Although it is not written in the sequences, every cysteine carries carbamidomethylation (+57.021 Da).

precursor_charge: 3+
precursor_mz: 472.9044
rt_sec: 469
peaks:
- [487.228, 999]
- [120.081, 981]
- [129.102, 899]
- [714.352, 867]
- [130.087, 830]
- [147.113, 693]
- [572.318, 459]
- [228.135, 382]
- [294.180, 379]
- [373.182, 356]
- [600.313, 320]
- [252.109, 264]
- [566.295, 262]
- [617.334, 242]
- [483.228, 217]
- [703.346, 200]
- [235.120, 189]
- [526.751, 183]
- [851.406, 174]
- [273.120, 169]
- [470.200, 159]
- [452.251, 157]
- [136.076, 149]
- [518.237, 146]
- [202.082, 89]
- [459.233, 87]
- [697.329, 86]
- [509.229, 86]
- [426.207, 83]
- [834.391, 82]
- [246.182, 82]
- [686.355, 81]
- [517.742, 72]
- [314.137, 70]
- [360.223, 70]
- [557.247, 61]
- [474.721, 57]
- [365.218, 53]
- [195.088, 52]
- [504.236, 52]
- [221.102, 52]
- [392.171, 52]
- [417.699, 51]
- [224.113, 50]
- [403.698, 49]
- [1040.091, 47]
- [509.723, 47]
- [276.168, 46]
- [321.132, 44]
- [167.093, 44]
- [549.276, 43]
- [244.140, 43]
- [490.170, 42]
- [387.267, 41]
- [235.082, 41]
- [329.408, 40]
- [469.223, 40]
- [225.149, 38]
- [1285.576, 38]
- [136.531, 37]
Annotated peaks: 120.081 imm F, 129.102 y(1)-H2O, 130.087 y(1)-NH3, 147.113 y(1), 202.082 int. NS, 224.113 int. NH-CO, 228.135 int. NI, 244.140 b(2), 252.109 int. NH, 273.120 int. NSA, 276.168 y(2)-H2O, 294.180 y(2), 365.218 y(3), 373.182 b(3), 417.699 b(7)-NH3^2, 426.207 b(7)^2, 452.251 y(4), 459.233 a(4), 469.223 b(4)-H2O, 470.200 b(4)-NH3, 474.721 b(8)-NH3^2, 483.228 b(8)^2, 487.228 b(4), 517.742 b(9)-H2O^2, 518.237 b(9)-NH3^2, 526.751 b(9)^2, 549.276 y(5)-NH3, 566.295 y(5), 572.318 a(5), 600.313 b(5), 686.355 a(6), 697.329 b(6)-NH3, 703.346 y(6), 714.352 b(6), 834.391 b(7)-NH3, 851.406 b(7)
Plausible peptides:
1. RSENINHNSAFK [99%]
Modified residues: none | Theoretical neutral mass: 1415.6906 Da | Mass error: +0.6 ppm | Share of listed intensity explained: 86% | Cleavages seen: 10 of 11 | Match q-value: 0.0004 | Protein's organism: Homo sapiens

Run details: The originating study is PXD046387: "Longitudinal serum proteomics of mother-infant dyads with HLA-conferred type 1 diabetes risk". The sample was sourced from Homo sapiens. The sample: material: serum; clinical group: HLA-conferred type 1 diabetes risk. The proteins were cleaved with trypsin. Which instrument and fragmentation? Q Exactive HF and HCD.